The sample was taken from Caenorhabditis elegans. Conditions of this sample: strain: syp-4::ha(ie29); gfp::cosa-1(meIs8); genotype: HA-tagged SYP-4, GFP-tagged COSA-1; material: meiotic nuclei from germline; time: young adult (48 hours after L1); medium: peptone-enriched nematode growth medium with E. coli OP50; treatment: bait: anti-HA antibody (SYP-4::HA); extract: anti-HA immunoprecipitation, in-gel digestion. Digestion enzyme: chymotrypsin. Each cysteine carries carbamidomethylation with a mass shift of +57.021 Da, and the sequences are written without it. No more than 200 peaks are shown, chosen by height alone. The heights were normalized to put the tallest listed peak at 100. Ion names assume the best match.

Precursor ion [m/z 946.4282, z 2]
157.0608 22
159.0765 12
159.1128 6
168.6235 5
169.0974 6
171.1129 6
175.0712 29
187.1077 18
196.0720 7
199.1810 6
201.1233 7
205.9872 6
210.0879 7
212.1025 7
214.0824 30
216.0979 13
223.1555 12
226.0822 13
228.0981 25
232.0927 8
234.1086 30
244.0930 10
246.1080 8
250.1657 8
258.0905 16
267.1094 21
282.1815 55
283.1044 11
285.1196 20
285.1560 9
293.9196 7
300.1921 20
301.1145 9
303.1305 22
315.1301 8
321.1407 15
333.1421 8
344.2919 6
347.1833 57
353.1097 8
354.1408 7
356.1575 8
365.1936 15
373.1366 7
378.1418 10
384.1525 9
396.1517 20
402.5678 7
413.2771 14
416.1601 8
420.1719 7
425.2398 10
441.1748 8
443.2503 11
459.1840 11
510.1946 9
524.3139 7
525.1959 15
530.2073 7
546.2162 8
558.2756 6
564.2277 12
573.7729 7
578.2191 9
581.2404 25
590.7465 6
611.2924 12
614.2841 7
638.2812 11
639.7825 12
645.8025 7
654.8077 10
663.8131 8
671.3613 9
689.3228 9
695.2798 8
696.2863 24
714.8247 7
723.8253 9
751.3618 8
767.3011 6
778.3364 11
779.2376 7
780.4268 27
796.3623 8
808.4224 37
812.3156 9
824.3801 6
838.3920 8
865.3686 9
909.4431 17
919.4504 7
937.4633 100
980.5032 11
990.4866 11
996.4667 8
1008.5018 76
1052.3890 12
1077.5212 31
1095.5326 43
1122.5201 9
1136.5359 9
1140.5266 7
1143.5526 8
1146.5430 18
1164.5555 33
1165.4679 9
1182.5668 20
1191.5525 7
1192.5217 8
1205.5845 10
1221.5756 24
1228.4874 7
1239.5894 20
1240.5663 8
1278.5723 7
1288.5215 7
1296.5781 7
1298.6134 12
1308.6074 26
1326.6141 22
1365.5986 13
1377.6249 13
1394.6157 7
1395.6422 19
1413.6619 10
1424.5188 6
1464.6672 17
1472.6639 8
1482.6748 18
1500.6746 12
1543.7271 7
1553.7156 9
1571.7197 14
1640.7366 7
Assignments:
* 937.46 = b8
* 1008.50 = b9
* 282.18 = b3-H2O
* 1095.53 = b10
* 808.42 = b7
* 1164.56 = b11-H2O
* 1077.52 = b10-H2O
* 234.11 = y3
* 214.08 = SSG-H2O internal
* 175.07 = SS internal
* 780.43 = a7
* 1308.61 = b13-H2O
* 228.10 = ASS-H2O internal
* 1221.58 = b12-H2O
* 303.13 = y4-H2O
* 1326.61 = b13
* 157.06 = SS-H2O internal
* 267.11 = EH internal
* 1182.57 = b11
* 1239.59 = b12
* 300.19 = b3
* 396.15 = EEH internal
* 1395.64 = b14-H2O
* 187.11 = b2
* 1482.67 = b15-H2O
* 525.20 = EEHE internal
* 321.14 = y4
* 413.28 = b4
* 1571.72 = b16
* 216.10 = y3-H2O
* 159.08 = AS internal
* 1500.67 = b15
* 611.29 = b12-H2O^2+
* 443.25 = SILE internal
* 990.49 = b9-H2O
* 980.50 = a9
* 654.81 = b13-H2O^2+
* 378.14 = EEH-H2O internal
* 1413.66 = b14
* 671.36 = b6
* 1553.72 = b16-H2O
* 246.11 = ASS internal
* 663.81 = b13^2+
* 232.09 = SSG internal
* 333.14 = SSSA internal
* 1640.74 = b17-H2O
* 1543.73 = a16
* 524.31 = b5-H2O
* 919.45 = b8-H2O
* 201.12 = SI internal
* 159.11 = a2
* 169.10 = b2-H2O
Candidate: VSILEEHEASSGSSSASSGA (very high)
Mods: none
Formula: C75H122N22O35
Calculated monoisotopic mass: 1890.8443 Da
Precursor error: -1.3 ppm
Bond coverage: 15 of 19
Source protein: SCP2 domain-containing protein (dhs-28, Q21481)
Neutral mass: 1890.842 Da